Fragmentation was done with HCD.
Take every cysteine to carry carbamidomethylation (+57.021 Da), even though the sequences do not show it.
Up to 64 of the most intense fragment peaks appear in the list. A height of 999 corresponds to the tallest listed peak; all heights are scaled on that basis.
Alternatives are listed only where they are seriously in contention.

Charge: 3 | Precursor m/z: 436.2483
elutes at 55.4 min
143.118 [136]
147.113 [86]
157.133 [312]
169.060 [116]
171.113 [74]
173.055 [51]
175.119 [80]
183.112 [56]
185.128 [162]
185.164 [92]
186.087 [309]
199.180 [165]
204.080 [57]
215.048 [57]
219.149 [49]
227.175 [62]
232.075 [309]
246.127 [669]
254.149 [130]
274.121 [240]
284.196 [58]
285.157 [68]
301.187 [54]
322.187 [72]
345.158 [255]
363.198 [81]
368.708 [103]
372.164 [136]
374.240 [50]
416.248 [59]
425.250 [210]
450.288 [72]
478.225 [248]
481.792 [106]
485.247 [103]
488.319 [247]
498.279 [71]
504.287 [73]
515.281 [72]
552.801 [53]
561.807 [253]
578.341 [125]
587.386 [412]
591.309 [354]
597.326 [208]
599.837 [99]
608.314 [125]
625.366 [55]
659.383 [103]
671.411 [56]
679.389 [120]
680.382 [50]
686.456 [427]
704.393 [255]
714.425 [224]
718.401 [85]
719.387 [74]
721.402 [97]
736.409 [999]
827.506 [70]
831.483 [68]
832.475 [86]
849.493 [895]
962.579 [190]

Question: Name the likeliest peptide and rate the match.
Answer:
* LACIIGTQFRK: 0.99

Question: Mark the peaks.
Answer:
736.409 y6+
849.493 y7+
246.127 int CI-CO
157.133 a2+
232.075 int AC
345.158 b3+
561.807 y9++
274.121 int CI
425.250 y7++
597.326 y10++
962.579 y8+
199.180 int II-CO
185.128 b2+
143.118 int IG-CO
578.341 y4+
679.389 y5+
481.792 y8++
368.708 y6++
147.113 y1+
718.401 y6-H2O+
719.387 y6-NH3+
171.113 int IG
831.483 y7-H2O+
227.175 int II
416.248 y7-H2O++
284.196 int IIG
204.080 int AC-CO
552.801 y9-H2O++

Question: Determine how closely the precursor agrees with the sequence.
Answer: The calculated m/z is 436.2482, so the error is +0.3 ppm.

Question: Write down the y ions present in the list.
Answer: y1, y4, y5, y6, y7, y8, y9 and y10.

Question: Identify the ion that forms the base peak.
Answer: m/z 736.409, ion y6+, the last 6 residues (GTQFRK), charge 1+.